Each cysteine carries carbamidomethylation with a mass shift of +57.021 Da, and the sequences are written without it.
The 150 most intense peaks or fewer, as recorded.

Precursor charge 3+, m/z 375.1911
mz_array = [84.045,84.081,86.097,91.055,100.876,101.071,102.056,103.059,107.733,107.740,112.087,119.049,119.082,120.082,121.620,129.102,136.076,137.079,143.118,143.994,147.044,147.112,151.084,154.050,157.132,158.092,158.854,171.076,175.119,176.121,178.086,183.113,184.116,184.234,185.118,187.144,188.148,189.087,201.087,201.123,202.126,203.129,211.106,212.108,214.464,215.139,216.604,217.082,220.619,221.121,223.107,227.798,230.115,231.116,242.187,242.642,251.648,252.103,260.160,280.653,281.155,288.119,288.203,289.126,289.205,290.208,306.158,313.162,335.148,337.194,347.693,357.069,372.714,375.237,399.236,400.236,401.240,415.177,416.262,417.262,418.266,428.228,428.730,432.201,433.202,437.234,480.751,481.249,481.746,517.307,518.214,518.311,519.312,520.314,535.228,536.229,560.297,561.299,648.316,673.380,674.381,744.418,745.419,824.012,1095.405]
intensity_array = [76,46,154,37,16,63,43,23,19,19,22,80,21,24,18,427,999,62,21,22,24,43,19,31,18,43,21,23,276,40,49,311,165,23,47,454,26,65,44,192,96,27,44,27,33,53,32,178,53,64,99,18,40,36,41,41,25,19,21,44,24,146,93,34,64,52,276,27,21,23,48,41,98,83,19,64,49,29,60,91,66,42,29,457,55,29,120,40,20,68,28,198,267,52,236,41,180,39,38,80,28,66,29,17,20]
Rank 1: YSEALKPCR
Chance of being right: 99%
Next best: none in contention
Precursor error: +2.0 ppm
Bond coverage: 8 of 8
Species: Aspergillus brasiliensis
Observed mass: 1122.551 Da
Residues the ladder does not order: none
What each peak is: 175.119 y1+ | 335.148 y2+ | 432.201 y3+ | 216.604 y3++ | 560.297 y4+ | 280.653 y4++ | 673.380 y5+ | 337.194 y5++ | 744.418 y6+ | 372.714 y6++ | 437.234 y7++ | 480.751 y8++ | 158.092 y1-NH3+ | 415.177 y3-NH3+ | 428.228 y7-H2O++ | 223.107 a2+ | 288.119 int SEA | 84.045 imm(E-H2O) | 84.081 imm(K-NH3) | 86.097 imm(L/I) | 102.056 imm(E) | 112.087 imm(R-NH3) | 136.076 imm(Y) | 137.079 imm(Y) iso1 | 176.121 y1+ iso1 | 281.155 y4++ iso1 | 428.730 y7-H2O++ iso1 | 433.202 y3+ iso1 | 481.249 y8++ iso1 | 481.746 y8++ iso2 | 561.299 y4+ iso1 | 674.381 y5+ iso1 | 745.419 y6+ iso1

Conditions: Sample species: Aspergillus brasiliensis CBS 101740. Sample details: strain: CBS 101740; material: conidia; treatment: untreated control; dose: 0 J/cm2. Enzyme: trypsin. The data come from Q Exactive HF.